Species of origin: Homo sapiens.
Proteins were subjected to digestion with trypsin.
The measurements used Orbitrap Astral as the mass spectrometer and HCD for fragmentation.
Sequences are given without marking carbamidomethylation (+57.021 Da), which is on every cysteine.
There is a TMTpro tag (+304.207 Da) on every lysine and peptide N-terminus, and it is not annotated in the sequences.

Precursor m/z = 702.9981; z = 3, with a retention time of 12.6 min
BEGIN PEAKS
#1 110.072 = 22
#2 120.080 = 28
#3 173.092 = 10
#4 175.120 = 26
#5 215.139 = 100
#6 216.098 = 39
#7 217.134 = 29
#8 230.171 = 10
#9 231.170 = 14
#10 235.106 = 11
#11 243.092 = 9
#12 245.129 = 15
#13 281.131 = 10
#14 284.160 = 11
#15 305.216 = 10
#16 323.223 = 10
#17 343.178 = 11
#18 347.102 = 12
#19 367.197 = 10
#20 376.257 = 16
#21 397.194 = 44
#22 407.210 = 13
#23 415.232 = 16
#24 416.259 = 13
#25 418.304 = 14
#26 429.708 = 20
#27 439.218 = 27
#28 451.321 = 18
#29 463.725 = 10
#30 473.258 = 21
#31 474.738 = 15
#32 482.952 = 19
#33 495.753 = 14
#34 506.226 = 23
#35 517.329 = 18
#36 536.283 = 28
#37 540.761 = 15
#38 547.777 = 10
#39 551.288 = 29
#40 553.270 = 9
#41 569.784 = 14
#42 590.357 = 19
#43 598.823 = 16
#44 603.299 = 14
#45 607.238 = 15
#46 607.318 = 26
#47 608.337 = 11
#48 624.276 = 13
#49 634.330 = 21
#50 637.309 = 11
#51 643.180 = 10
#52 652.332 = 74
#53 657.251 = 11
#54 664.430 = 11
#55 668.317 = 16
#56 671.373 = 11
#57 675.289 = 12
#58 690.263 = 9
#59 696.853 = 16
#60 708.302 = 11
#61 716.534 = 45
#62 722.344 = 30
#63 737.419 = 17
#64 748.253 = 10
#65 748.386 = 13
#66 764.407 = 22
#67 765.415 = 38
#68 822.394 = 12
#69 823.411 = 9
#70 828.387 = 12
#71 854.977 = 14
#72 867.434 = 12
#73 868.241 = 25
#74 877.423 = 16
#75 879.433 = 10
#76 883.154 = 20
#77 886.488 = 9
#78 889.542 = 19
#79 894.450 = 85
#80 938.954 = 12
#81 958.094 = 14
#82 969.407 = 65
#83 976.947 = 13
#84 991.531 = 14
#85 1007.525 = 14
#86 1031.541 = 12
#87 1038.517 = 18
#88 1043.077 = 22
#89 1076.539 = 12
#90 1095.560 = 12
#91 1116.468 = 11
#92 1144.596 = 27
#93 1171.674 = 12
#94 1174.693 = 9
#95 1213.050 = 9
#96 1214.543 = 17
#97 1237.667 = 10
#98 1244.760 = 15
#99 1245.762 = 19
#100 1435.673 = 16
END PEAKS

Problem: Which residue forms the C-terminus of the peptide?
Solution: It is arginine (R).

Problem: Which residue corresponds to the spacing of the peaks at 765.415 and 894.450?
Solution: Here the gap is 129.035, a match for glutamate (E) with its residue mass of 129.043.

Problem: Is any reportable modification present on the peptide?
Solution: Negative.

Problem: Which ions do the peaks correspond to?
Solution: 175.120 (y1), 668.317 (y6), 969.407 (y9), 1116.468 (y10), 551.288 (b2), 652.332 (b3), 765.415 (b4), 894.450 (b5), 634.330 (b3-18), 737.419 (a4), 120.080 (immonium F), 305.216 (whole tag)

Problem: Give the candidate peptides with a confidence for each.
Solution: MDTLEPFGDEFSGMAR
Confidence: very strong
Alternatives: none

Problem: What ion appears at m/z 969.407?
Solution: m/z 969.407 is due to y9, that is, the last 9 residues (GDEFSGMAR), charge 1+.

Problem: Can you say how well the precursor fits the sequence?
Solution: Theory gives m/z 702.9980; the error is then +0.1 ppm.

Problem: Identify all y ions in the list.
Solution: y1, y6, y9 and y10.

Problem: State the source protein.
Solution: Semaphorin-6A (SEMA6A, Q9H2E6), residues 149 to 164.